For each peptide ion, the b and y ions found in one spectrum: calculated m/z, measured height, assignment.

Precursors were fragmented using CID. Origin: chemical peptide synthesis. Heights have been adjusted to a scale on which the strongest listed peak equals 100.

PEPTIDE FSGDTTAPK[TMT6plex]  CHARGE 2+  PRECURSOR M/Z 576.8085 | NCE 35
235.108	1	b2
376.276	3	y1
407.156	6	b4
473.328	100	y2
508.204	5	b5
544.366	29	y3
609.251	6	b6
645.413	19	y4
680.289	30	b7
746.461	7	y5
918.509	1	y7

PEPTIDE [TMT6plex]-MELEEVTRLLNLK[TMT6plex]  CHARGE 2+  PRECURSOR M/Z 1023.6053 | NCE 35
361.211	17	b1
376.276	63	y1
489.360	54	y2
490.253	79	b2
493.340	3	y6(2+)
543.863	7	y7(2+)
593.398	14	y8(2+)
603.403	93	y3
609.323	3	b8(2+)
657.919	64	y9(2+)
665.866	8	b9(2+)
716.487	39	y4
722.408	8	b10(2+)
732.380	71	b4
778.982	75	y11(2+)
779.429	99	b11(2+)
829.571	59	y5
835.971	24	b12(2+)
843.504	26	y12(2+)
861.423	99	b5
960.491	42	b6
985.672	36	y6
1061.539	12	b7
1086.720	39	y7
1185.788	58	y8
1217.640	36	b8
1314.831	72	y9
1330.724	14	b9
1443.808	100	b10
1556.957	28	y11
1557.851	72	b11
1670.935	57	b12
1686.000	28	y12

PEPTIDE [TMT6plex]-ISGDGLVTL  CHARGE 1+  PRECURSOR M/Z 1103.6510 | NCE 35
343.254	3	b1
430.286	5	b2
487.308	4	b3
602.335	100	b4
659.356	7	b5
761.404	2	y8
772.440	21	b6
871.509	42	b7
972.556	19	b8

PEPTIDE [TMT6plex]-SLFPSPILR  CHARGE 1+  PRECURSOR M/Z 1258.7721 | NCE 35
430.286	21	b2
498.340	7	y4
577.355	75	b3
674.407	4	b4
682.425	13	y6
761.440	36	b5
829.493	12	y7
858.492	2	b6
942.577	10	y8
971.576	63	b7
1084.660	100	b8

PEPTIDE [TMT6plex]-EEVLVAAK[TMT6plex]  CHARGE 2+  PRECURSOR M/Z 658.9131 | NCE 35
359.213	28	b1
376.276	41	y1
415.289	1	y6(2+)
447.313	55	y2
479.810	4	y7(2+)
488.255	83	b2
518.350	100	y3
587.324	77	b3
617.418	71	y4
700.408	86	b4
730.502	67	y5
799.476	74	b5
829.571	42	y6
870.513	44	b6
941.551	23	b7
958.613	27	y7

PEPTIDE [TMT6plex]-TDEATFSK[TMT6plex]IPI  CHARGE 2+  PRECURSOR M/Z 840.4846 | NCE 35
446.245	6	b2
575.287	4	b3
646.325	2	b4
669.869	43	b8(2+)
699.497	1	y4
726.411	100	b9(2+)
747.372	2	b5
774.937	13	b10(2+)
786.529	3	y5
894.441	2	b6
933.597	1	y6
1034.645	1	y7
1105.682	2	y8
1234.724	3	y9
1338.731	1	b8
1451.815	2	b9

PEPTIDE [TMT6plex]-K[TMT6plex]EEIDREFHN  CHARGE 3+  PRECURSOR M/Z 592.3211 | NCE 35
270.120	5	y2
358.739	15	b2(2+)
409.183	10	y6(2+)
417.188	5	y3
423.260	35	b3(2+)
465.725	10	y7(2+)
530.246	10	y8(2+)
537.316	100	b5(2+)
546.231	15	y4
587.428	15	b1
615.366	10	b6(2+)
679.888	35	b7(2+)
702.332	30	y5
716.471	10	b2
753.422	35	b8(2+)
821.951	25	b9(2+)
930.443	10	y7
958.597	5	b4

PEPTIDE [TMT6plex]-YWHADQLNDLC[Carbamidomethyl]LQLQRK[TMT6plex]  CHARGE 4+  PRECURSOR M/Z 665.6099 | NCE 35
358.690	14	b3(2+)
376.276	9	y1
387.263	3	y4(2+)
393.234	4	b1
394.208	9	b4(2+)
451.722	39	b5(2+)
468.273	1	y9(3+)
506.287	3	y10(3+)
507.835	7	y6(2+)
515.751	61	b6(2+)
532.377	1	y2
543.982	3	y11(3+)
572.293	21	b7(2+)
579.313	7	b2
586.668	3	y12(3+)
587.850	18	y7(2+)
625.010	5	y13(3+)
629.314	13	b8(2+)
644.392	100	y8(2+)
648.689	7	y14(3+)
686.828	17	b9(2+)
694.376	3	y15(3+)
701.906	25	y9(2+)
716.372	12	b3
743.370	3	b10(2+)
756.402	3	y16(3+)
758.927	72	y10(2+)
762.055	1	b16(3+)
773.519	4	y4
787.409	5	b4
815.469	32	y11(2+)
823.385	3	b11(2+)
879.927	21	b12(2+)
901.578	1	y5
902.436	5	b5
937.012	26	y13(2+)
972.530	9	y14(2+)
1030.494	1	b6
1174.693	5	y7

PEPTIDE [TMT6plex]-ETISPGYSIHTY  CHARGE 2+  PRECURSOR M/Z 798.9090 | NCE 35
359.213	3	b1
420.188	13	y3
420.698	3	y7(2+)
460.260	3	b2
533.272	3	y4
573.345	12	b3
620.304	6	y5
657.848	43	b10(2+)
660.377	21	b4
708.372	100	b11(2+)
783.367	3	y6
814.451	3	b6
840.389	1	y7
937.441	10	y8
977.514	11	b7
1024.473	5	y9
1064.546	14	b8
1177.630	50	b9
1238.605	2	y11